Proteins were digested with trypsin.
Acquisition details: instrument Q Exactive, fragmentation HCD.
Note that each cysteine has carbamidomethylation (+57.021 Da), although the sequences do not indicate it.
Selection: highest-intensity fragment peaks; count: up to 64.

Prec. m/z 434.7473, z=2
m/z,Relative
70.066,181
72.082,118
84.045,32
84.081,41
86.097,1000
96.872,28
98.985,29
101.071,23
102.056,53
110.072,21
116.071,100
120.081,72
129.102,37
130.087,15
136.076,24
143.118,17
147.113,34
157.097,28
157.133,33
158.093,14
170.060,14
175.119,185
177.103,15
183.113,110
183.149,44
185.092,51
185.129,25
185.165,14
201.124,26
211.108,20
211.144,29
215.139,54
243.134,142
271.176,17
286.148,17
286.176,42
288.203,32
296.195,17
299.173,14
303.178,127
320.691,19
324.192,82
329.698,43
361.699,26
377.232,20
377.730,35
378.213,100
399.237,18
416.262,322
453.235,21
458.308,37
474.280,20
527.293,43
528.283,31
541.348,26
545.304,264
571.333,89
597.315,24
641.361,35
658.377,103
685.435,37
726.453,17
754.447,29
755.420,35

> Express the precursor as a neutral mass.
Take the m/z, subtract 1.00728, multiply what remains by 2, and you get 867.480 Da.

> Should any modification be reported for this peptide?
Affirmative: cyclisation to pyroglutamate on the N-terminus.

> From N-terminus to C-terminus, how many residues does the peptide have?
The peptide is 7 residues long.

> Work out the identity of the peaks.
175.119	y1 +R
303.178	y2 +Q
416.262	y3 +L
545.304	y4 +E
329.698	y5(2+) +L
211.108	b2 +(-17.03)-QV
324.192	b3 +L
453.235	b4 +E
158.093	y1-NH3
286.148	y2-NH3
399.237	y3-NH3
527.293	y4-H2O
528.283	y4-NH3
641.361	y5-NH3
320.691	y5-H2O(2+)
84.045	a1
183.113	a2
296.195	a3
215.139	internal LE-CO
243.134	internal LE
72.082	immonium V
86.097	immonium L/I
101.071	immonium Q
102.056	immonium E

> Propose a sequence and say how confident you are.
(-17.03)-QVLELQR
Estimated probability: 99%

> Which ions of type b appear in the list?
b2, b3 and b4.

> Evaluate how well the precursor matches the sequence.
The mass error is -1.6 ppm, as the calculated m/z is 434.7480.